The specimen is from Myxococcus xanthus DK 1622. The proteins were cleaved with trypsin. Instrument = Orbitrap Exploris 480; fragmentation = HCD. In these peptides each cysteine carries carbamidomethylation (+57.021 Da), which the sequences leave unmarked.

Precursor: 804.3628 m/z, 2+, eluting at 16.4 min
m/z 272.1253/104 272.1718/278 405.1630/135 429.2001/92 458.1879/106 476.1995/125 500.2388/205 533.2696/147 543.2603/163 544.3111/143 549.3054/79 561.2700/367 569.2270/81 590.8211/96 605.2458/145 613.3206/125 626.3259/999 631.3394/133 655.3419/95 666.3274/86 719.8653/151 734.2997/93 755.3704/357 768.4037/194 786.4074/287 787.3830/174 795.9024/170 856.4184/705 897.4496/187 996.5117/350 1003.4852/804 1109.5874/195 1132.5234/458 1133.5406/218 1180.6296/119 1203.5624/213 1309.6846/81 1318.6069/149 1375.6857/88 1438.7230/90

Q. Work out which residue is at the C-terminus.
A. R, arginine.

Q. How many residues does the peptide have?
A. The peptide has 14 residues.

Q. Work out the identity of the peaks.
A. 272.1718 -> y(2)+; 626.3259 -> y(5)+; 755.3704 -> y(6)+; 856.4184 -> y(7)+; 1003.4852 -> y(8)+; 1132.5234 -> y(9)+; 1203.5624 -> y(10)+; 405.1630 -> b(4)+; 476.1995 -> b(5)+; 605.2458 -> b(6)+; 272.1253 -> b(3)-H2O+; 458.1879 -> b(5)-H2O+; 734.2997 -> b(7)-H2O+

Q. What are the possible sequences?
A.
- STTDAEFTEPEQPR [99%]

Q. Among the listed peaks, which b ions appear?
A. b4, b5 and b6.

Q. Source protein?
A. MttA/Hcf106 family domain protein (MXAN_5811, Q1D075), residues 74 to 87.

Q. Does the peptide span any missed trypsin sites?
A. No missed cleavages.

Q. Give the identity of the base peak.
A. m/z 626.3259 is assigned as y(5)+, that is, the last 5 residues (PEQPR), charge 1+.